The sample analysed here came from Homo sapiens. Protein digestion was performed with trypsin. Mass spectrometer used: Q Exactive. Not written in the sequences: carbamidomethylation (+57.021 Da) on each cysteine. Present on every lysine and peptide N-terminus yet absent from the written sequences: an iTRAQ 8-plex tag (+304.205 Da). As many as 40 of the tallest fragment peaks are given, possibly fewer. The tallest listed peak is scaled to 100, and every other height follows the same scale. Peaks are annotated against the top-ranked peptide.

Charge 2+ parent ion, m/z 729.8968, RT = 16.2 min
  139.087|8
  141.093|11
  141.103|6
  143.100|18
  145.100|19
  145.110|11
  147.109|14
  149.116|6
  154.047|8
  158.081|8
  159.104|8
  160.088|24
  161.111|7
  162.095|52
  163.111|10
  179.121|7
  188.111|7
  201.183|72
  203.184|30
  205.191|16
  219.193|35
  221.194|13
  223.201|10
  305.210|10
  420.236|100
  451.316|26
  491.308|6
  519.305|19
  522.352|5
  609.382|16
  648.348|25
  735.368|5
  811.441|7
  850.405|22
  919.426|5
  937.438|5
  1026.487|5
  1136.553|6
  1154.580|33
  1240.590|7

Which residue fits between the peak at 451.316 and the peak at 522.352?
The distance between the peaks is 71.036, which fits the residue mass of alanine (A), 71.037.

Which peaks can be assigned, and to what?
451.316 = y1; 522.352 = y2; 609.382 = y3; 811.441 = y5; 420.236 = b1; 519.305 = b2; 648.348 = b3; 850.405 = b5; 937.438 = b6; 919.426 = b6-H2O; 491.308 = a2; 305.210 = tag ion

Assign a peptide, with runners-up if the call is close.
DVESDSAK 99%

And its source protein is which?
Protein disulfide-isomerase (P4HB, P07237), residues 163 to 170.

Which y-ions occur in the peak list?
y1, y2, y3 and y5.

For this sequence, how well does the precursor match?
Computed m/z 729.8984, giving -2.2 ppm error.